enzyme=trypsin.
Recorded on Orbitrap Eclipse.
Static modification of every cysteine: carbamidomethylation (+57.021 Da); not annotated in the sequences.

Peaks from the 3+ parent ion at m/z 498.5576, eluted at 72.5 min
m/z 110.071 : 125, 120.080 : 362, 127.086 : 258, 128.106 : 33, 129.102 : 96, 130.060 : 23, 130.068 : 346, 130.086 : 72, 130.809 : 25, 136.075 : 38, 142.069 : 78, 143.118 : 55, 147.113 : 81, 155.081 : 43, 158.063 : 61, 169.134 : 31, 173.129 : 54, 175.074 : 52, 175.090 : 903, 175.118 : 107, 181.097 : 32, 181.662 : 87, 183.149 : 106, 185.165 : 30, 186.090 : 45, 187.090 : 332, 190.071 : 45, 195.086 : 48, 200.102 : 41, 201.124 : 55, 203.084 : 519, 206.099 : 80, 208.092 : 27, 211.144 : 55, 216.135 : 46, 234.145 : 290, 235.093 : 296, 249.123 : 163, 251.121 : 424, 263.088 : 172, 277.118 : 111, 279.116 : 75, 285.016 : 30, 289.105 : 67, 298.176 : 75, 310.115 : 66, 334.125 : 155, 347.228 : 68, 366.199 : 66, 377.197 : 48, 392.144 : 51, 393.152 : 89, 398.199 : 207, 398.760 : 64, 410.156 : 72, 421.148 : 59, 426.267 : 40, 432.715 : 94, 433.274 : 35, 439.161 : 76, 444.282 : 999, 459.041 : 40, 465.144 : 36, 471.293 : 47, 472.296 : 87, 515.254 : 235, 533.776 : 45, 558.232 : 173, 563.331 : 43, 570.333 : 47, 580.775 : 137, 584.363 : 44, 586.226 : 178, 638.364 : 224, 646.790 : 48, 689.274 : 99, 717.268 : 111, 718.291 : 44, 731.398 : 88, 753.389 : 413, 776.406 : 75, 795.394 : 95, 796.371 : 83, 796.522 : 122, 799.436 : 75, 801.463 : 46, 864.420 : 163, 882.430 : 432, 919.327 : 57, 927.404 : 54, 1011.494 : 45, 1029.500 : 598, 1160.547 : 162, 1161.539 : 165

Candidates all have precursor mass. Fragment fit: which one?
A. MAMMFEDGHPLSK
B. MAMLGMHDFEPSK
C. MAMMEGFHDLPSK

A
Per candidate, the matched b and y ions number 14 for A, 6 for B and 9 for C.

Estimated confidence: 0.99
Ions assigned: 444.282 y4, 175.090 a2, 1029.500 y9, 203.084 b2, 882.430 y8, 251.121 int. MF-CO, 753.389 y7, 120.080 Imm-F, 235.093 int. MM-CO, 234.145 y2, 515.254 y9^2, 638.364 y6, 263.088 int. MM, 864.420 y8-H2O, 249.123 int. FE-CO, 1160.547 y10, 334.125 b3, 580.775 y10^2, 110.071 Imm-H, 277.118 int. FE, 183.149 int. PL-CO, 129.102 y1-H2O, 432.715 y8-H2O^2, 147.113 y1, 298.176 int. PLS, 279.116 int. MF, 410.156 int. MMF, 130.086 y1-NH3, 347.228 y3, 310.115 int. DGH, 201.124 int. LS, 211.144 int. PL, 173.129 int. LS-CO, 392.144 int. FED, 195.086 int. GH, 377.197 y7^2, 216.135 y2-H2O, 1011.494 y9-H2O, 563.331 y5-H2O, 426.267 y4-H2O